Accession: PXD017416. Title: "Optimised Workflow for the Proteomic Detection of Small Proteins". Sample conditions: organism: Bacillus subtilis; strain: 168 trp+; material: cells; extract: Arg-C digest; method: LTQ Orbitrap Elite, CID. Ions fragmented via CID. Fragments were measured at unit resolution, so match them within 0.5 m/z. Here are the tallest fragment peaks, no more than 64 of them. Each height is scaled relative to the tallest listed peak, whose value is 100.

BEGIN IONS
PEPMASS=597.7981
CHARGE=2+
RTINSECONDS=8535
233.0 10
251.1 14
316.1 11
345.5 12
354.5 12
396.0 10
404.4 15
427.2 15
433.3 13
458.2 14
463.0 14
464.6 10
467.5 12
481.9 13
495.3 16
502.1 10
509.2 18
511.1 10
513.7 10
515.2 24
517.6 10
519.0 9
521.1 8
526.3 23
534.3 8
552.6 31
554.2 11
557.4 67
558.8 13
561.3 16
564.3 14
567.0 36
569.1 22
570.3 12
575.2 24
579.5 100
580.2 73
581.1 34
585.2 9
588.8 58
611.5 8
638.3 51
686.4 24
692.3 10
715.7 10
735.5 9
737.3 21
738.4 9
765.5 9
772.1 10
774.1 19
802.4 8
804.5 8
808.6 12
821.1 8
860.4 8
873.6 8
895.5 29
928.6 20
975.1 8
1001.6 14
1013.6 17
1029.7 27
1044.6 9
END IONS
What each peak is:
ion	m/z
y4	509.2
y5	638.3
y6	737.3
y7	808.6
y8	895.5
b5	458.2
b6	557.4
b7	686.4
b9	928.6
b10	1029.7
p-H2O(2+)	588.8
y6 isotope	738.4
Plausible peptides:
- AIDSAVEELTF (prob. 99%)
Modifications: none | Calculated mass: 1193.5816 Da | Precursor error: +0.1 ppm | Backbone bonds with an ion: 7 of 10 | Termini: one end was not made by the enzyme